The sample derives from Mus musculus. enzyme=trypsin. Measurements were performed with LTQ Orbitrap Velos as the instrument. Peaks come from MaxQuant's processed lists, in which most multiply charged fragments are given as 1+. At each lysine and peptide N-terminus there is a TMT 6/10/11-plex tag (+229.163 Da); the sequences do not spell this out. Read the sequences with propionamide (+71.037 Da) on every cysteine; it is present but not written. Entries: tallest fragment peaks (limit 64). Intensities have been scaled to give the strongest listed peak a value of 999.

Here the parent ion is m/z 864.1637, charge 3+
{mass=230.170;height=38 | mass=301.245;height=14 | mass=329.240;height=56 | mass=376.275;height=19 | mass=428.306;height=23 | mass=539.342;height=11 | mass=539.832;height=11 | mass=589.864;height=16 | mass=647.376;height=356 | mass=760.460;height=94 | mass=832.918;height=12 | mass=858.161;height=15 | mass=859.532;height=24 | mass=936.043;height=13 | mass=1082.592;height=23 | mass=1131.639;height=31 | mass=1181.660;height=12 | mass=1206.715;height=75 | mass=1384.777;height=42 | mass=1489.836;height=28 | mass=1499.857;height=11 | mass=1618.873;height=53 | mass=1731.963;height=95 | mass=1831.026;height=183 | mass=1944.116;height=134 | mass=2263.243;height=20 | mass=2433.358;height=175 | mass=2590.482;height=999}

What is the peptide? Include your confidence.
VVYEKEPGEELVIPCK
Certainty: 99%

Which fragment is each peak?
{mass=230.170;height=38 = intact tag | mass=301.245;height=14 = a1 | mass=329.240;height=56 = b1 | mass=376.275;height=19 = y1 | mass=428.306;height=23 = b2 | mass=539.342;height=11 = b5 2+ | mass=539.832;height=11 = ? | mass=589.864;height=16 = ? | mass=647.376;height=356 = y3 | mass=760.460;height=94 = y4 | mass=832.918;height=12 = ? | mass=858.161;height=15 = parent-H2O 3+ | mass=859.532;height=24 = y5 | mass=936.043;height=13 = y12 2+ | mass=1082.592;height=23 = ? | mass=1131.639;height=31 = y15 2+ | mass=1181.660;height=12 = ? | mass=1206.715;height=75 = b6 | mass=1384.777;height=42 = y10 | mass=1489.836;height=28 = b9 | mass=1499.857;height=11 = ? | mass=1618.873;height=53 = b10 | mass=1731.963;height=95 = b11 | mass=1831.026;height=183 = b12 | mass=1944.116;height=134 = b13 | mass=2263.243;height=20 = ? | mass=2433.358;height=175 = ? | mass=2590.482;height=999 = parent}

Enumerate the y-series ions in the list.
y1, y3, y4, y5, y10, y12 and y15.